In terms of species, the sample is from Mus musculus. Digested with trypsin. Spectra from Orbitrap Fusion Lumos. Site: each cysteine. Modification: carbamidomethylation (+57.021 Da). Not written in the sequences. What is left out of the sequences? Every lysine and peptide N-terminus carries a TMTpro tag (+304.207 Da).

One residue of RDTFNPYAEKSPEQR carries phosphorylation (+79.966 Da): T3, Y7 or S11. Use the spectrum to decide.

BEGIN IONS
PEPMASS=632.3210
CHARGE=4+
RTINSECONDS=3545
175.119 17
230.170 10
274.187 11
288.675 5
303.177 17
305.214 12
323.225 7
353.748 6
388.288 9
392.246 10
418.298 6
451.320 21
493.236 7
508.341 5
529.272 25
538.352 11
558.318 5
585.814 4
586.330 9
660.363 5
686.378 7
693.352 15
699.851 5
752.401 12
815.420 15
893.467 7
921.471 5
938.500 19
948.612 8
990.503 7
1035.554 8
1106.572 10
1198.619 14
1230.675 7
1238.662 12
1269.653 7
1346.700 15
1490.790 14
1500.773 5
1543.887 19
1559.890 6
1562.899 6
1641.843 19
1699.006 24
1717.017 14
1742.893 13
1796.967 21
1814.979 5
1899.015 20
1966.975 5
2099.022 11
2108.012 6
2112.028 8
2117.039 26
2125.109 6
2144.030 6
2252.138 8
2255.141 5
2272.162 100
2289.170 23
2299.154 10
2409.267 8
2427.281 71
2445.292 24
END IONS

S11 carries the modification: RDTFNPYAEKS(+79.97)PEQR. It is S11, and not Y7, that fits b9++ at 699.851, b7+ at 1198.619 and b8+ at 1269.653. Checked against b5+ at 938.500, b6+ at 1035.554 and b7+ at 1198.619: S11 fits, no fit for T3.

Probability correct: 99%
Marked peaks: 175.119 -> y1+ | 288.675 -> b2++ | 303.177 -> y2+ | 305.214 -> whole tag | 529.272 -> y4+ | 660.363 -> b3-NH3+ | 699.851 -> b9++ | 921.471 -> b5-NH3+ | 938.500 -> b5+ | 990.503 -> b11-H2O++ | 1035.554 -> b6+ | 1198.619 -> b7+ | 1230.675 -> y8-H3PO4+ | 1269.653 -> b8+ | 1490.790 -> y10-H3PO4+